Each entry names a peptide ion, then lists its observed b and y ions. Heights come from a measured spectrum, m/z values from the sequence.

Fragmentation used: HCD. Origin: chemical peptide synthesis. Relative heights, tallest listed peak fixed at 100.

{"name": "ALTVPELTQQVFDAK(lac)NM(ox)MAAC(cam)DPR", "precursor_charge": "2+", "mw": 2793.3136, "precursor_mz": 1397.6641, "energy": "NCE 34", "data": [[175.119,12,"y1"],[185.128,8,"b2"],[272.172,100,"y2"],[286.176,11,"b3"]]}

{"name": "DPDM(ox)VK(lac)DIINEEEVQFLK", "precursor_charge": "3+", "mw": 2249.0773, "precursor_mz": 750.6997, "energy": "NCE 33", "data": [[147.113,38,"y1"],[213.087,10,"b2"],[260.197,15,"y2"],[328.114,12,"b3"],[387.671,7,"b6^2"],[407.265,36,"y3"],[445.184,15,"b7^2"],[475.149,30,"b4"],[535.324,26,"y4"],[574.218,55,"b5"],[634.392,33,"y5"],[763.435,41,"y6"],[774.334,47,"b6"],[889.361,100,"b7"],[892.477,54,"y7"],[1002.445,70,"b8"],[1021.520,37,"y8"],[1115.529,20,"b9"],[1135.563,66,"y9"],[1248.647,7,"y10"]]}

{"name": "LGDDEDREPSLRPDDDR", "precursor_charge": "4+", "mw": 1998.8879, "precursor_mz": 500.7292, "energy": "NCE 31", "data": [[171.113,11,"b2"],[175.119,39,"y1"],[286.140,4,"b3"],[290.146,30,"y2"],[401.172,7,"b7^2"],[405.173,5,"y3"],[452.560,11,"y11^3"],[487.239,4,"y8^2"],[490.903,7,"y12^3"],[494.239,1,"b13^3"],[514.220,1,"b9^2"],[533.917,8,"y13^3"],[535.765,21,"y9^2"],[572.259,20,"y14^3"],[600.286,3,"y10^2"],[610.601,22,"y15^3"],[617.253,6,"y5"],[629.609,100,"y16^3"],[678.337,1,"y11^2"],[773.354,1,"y6"],[930.380,1,"b8"]]}

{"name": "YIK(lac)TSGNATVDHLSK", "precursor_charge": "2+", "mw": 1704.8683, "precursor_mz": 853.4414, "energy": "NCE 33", "data": [[147.113,9,"y1"],[234.145,27,"y2"],[277.155,22,"b2"],[347.229,19,"y3"],[477.271,59,"b3"],[484.288,64,"y4"],[578.318,7,"b4"],[599.315,44,"y5"],[698.383,21,"y6"],[715.368,24,"y13^2"],[799.431,22,"y7"],[870.468,16,"y8"],[984.511,11,"y9"],[1041.532,40,"y10"],[1128.564,84,"y11"],[1229.612,100,"y12"],[1429.728,44,"y13"]]}

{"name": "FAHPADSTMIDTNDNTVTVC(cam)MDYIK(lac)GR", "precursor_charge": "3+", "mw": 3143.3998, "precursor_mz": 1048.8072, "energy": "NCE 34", "data": [[175.119,45,"y1"],[232.140,61,"y2"],[356.172,97,"b3"],[432.257,60,"y3"],[524.262,5,"b5"],[545.341,29,"y4"],[639.289,21,"b6"],[708.404,100,"y5"],[726.321,8,"b7"],[823.431,59,"y6"],[827.368,24,"b8"],[866.368,16,"b16^2"],[954.471,70,"y7"],[958.409,54,"b9"],[966.426,5,"b18^2"],[1071.493,59,"b10"],[1186.520,45,"b11"],[1287.567,12,"b12"],[1401.610,11,"b13"],[1516.637,13,"b14"]]}

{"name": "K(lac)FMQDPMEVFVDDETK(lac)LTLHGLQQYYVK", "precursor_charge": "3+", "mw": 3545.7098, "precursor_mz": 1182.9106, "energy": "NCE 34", "data": [[147.113,23,"y1"],[348.192,100,"b2"],[479.232,63,"b3"],[572.308,22,"y4"],[998.531,39,"y8"],[1135.589,36,"y9"]]}

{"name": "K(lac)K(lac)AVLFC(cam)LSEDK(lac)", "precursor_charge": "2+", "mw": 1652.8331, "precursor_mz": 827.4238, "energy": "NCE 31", "data": [[334.161,12,"y2"],[401.239,100,"b2"],[416.252,7,"b6^2"],[463.203,11,"y3"],[472.277,87,"b3"],[550.235,12,"y4"],[571.345,7,"b4"],[663.320,9,"y5"],[727.366,1,"y11^2"],[991.528,2,"b7"],[1083.503,1,"y8"],[1435.714,1,"b11"]]}